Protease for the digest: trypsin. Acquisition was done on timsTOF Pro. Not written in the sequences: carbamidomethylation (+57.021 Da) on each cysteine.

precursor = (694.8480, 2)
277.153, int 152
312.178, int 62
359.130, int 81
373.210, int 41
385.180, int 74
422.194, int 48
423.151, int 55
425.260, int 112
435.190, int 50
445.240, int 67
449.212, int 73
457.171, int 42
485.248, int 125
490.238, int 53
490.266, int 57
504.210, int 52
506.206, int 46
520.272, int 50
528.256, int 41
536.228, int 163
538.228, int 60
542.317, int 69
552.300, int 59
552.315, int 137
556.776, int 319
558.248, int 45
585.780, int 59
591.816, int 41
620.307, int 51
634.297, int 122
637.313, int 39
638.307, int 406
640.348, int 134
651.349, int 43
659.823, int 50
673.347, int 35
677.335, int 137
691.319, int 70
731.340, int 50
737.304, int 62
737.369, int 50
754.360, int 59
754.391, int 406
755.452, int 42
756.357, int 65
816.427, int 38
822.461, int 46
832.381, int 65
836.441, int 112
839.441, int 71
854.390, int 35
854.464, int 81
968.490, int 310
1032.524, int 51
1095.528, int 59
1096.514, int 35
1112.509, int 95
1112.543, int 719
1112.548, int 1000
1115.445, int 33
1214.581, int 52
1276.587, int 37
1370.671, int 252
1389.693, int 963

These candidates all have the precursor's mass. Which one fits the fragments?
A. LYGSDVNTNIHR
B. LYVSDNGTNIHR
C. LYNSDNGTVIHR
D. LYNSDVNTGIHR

A fits best. Matched b and y ions per candidate: 12 for A, 8 for B, 7 for C and 7 for D.

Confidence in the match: near certain
Labelled peaks:
mz,ion
277.153,b2
312.178,y2
423.151,YGSD internal
425.260,y3
528.256,y9^2
536.228,b5
556.776,y10^2
638.307,y11^2
640.348,y5
731.340,b7-H2O
737.369,y6-NH3
754.391,y6
832.381,b8-H2O
836.441,y7-NH3
968.490,y8
1095.528,y10-NH3
1112.543,y10
1214.581,b11